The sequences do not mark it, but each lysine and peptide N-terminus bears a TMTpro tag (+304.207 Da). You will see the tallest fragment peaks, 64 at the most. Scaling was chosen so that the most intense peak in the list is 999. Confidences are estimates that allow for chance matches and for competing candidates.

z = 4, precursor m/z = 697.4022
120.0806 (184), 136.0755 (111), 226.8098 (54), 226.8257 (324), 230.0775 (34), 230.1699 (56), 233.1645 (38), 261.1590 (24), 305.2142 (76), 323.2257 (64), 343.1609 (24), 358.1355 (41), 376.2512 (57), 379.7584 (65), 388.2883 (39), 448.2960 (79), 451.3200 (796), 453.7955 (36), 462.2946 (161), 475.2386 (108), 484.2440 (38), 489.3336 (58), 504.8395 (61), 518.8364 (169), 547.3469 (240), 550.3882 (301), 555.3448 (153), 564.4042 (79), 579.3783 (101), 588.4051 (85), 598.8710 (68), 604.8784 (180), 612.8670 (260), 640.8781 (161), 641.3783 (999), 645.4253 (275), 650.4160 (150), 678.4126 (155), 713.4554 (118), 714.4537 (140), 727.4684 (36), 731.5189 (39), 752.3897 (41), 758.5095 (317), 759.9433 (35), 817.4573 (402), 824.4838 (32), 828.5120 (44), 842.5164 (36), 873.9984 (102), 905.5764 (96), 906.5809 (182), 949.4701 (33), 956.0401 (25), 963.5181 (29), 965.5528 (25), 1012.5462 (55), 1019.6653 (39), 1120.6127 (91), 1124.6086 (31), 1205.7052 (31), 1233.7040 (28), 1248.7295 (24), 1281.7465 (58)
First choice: SGKLDVFYDLYNLAQK, confident, 99%
Calculated monoisotopic mass: 2785.5836 Da | Error: -1.4 ppm | Measured neutral mass: 2785.580 Da
Ions assigned: 120.0806 (F immonium); 136.0755 (Y immonium); 305.2142 (whole tag); 451.3200 (y1); 555.3448 (b5++); 579.3783 (y2); 604.8784 (b6++); 650.4160 (y3); 678.4126 (b7++); 759.9433 (b8++); 817.4573 (b9++); 873.9984 (b10++); 1012.5462 (b12++)
Looks chimeric with: ALVGIFLNDQYVK (3+, m/z 696.75): 489.3336 (b2); 550.3882 (y2); 588.4051 (b3); 645.4253 (b4); 713.4554 (y3); 758.5095 (b5); 905.5764 (b6)

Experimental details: The enzyme used for digestion was trypsin. Measurements were performed with Orbitrap Fusion Lumos as the instrument.